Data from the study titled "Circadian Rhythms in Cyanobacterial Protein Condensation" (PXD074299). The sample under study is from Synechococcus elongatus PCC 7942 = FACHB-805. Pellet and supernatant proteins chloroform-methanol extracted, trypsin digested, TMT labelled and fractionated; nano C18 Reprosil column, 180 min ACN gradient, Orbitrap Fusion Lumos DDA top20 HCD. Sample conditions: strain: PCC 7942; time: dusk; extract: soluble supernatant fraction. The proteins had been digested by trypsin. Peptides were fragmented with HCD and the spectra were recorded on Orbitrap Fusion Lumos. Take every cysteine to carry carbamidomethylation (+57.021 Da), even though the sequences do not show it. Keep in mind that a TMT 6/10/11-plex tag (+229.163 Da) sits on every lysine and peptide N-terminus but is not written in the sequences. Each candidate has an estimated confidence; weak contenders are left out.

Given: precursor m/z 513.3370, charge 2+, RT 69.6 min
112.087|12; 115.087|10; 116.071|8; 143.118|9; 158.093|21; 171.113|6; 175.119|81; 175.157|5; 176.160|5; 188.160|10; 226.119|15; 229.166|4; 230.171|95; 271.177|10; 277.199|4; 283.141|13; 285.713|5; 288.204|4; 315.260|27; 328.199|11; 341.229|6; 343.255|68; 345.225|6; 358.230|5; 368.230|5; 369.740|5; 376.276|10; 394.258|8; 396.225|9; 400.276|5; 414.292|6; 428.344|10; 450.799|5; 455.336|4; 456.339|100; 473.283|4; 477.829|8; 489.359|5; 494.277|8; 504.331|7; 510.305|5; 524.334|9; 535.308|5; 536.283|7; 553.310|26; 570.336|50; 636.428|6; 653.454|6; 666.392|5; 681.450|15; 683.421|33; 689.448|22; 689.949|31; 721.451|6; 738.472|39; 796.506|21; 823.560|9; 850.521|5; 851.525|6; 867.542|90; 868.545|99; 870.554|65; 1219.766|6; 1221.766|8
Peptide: LLPQGLR
P(correct): 0.99
Molecular formula: C44[13C]4H85N12[15N]O11
Bond coverage: 6 of 6
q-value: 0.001
Protein match: Resolvase, RNase H-like fold (Synpcc7942_0129, Q31S08)
Location: 109-115
Observed mass: 1024.659 Da
Stretches of unproven order: none
Peak labels: imm. R-NH3 112.087; int GL-CO 143.118; y1-NH3 158.093; int GL 171.113; y1 175.119; int PQ 226.119; tag ion 230.171; y2-NH3 271.177; int PQG 283.141; y2 288.204; a1 315.260; y3-NH3 328.199; b1 343.255; y3 345.225; int LPQG 396.225; a2 428.344; b2 456.339; y4 473.283; precursor-H2O^2 504.331; y5-NH3 553.310; y5 570.336; a4 653.454; y6-NH3 666.392; b4 681.450; y6 683.421; b5-NH3 721.451; b5 738.472